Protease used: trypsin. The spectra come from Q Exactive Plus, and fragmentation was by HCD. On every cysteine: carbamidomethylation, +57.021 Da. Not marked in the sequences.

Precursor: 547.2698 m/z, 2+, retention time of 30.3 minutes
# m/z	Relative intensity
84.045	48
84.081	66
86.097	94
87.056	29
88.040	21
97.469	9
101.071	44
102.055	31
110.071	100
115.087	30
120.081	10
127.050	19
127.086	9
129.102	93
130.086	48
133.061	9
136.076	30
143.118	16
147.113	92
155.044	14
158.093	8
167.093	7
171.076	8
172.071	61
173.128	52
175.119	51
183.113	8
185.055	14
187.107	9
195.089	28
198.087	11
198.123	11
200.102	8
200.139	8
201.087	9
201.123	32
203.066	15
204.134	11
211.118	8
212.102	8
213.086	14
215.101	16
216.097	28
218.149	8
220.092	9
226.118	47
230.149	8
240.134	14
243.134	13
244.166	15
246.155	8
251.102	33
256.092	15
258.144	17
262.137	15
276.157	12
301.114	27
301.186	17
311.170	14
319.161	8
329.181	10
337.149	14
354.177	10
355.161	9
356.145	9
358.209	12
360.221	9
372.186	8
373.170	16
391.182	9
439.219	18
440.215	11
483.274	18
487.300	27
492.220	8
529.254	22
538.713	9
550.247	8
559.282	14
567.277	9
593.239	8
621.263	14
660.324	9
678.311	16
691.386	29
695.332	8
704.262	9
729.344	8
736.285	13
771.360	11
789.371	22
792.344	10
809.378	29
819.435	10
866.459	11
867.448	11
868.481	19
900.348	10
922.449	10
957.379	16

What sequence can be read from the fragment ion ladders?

The precursor has m/z 547.2698 and charge 2+, which gives a neutral mass of 1092.525 Da.

Start at 19.018 (water plus a proton) and follow the y series from the C-terminus:
y1 147.113: +128.095 = K
y2 276.157: +129.044 = E
y3 439.219: +163.062 = Y
y4 567.277: +128.058 = Q
y5 695.332: +128.055 = Q
y6 809.378: +114.046 = N
Step from the final y ion to the whole peptide (MH+): 284.15 = perhaps Q + R (order unknown)

So far the sequence reads (284.15 Da)NQQYEK, with masses in place of the unread parts.

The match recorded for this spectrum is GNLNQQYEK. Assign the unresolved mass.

284.15 Da is GNL, whose residues add up to 284.148.
Total: 1092.520 Da calculated, 1092.525 Da from the precursor.

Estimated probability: 99%
Peak assignments:
m/z 84.045: Imm-E-H2O
m/z 84.081: Imm-K-NH3
m/z 86.097: Imm-L/I
m/z 87.056: Imm-N
m/z 101.071: Imm-Q
m/z 102.055: Imm-E
m/z 129.102: y1-H2O
m/z 130.086: y1-NH3
m/z 136.076: Imm-Y
m/z 147.113: y1
m/z 155.044: b2-NH3
m/z 172.071: b2
m/z 258.144: y2-H2O
m/z 276.157: y2
m/z 439.219: y3
m/z 550.247: y4-NH3
m/z 567.277: y4
m/z 678.311: y5-NH3
m/z 695.332: y5
m/z 792.344: y6-NH3
m/z 809.378: y6